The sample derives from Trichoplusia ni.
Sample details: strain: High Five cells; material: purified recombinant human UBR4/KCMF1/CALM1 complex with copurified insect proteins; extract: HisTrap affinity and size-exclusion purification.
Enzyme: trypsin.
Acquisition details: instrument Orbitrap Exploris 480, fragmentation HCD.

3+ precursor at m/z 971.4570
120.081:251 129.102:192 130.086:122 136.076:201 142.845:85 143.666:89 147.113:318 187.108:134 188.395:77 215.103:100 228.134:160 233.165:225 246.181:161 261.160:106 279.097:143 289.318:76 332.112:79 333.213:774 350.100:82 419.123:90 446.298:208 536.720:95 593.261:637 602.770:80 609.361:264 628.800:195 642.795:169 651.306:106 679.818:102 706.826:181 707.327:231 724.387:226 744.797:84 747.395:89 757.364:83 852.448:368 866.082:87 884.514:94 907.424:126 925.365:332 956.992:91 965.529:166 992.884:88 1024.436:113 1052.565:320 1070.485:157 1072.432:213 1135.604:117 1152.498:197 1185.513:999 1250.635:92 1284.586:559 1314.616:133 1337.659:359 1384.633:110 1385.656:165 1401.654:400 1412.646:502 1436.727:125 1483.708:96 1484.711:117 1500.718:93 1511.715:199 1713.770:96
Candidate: LFGRWSC[+57.0215]YDVQVSDM[+15.9949]SLQDYISVK (confidence 99%)
Formula: C129H194N32O41S2
Calculated monoisotopic mass: 2911.3521 Da
Bonds covered: 19 of 23
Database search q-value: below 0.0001
Precursor neutral mass: 2911.349 Da
Peak identities: 120.081 -> Imm-F, 129.102 -> y1-H2O, 130.086 -> y1-NH3, 136.076 -> Imm-Y, 147.113 -> y1, 187.108 -> int. VS, 215.103 -> int. DV, 228.134 -> int. VQ, 233.165 -> a2, 246.181 -> y2, 261.160 -> b2, 279.097 -> int. YD, 333.213 -> y3, 350.100 -> int. SDM[+15.9949], 446.298 -> y4, 593.261 -> b9++, 609.361 -> y5, 642.795 -> b10++, 706.826 -> b11++, 707.327 -> b11++ isotope, 724.387 -> y6, 747.395 -> b6, 852.448 -> y7, 907.424 -> b7, 965.529 -> y8, 1052.565 -> y9, 1070.485 -> b8, 1135.604 -> y10-CH4SO, 1152.498 -> b19++, 1185.513 -> b9, 1284.586 -> b10, 1314.616 -> y11, 1337.659 -> y12-CH4SO, 1384.633 -> y12-NH3, 1401.654 -> y12, 1412.646 -> b11, 1436.727 -> y13-CH4SO, 1483.708 -> y13-NH3, 1484.711 -> y13-NH3 isotope, 1500.718 -> y13, 1511.715 -> b12, 1713.770 -> b14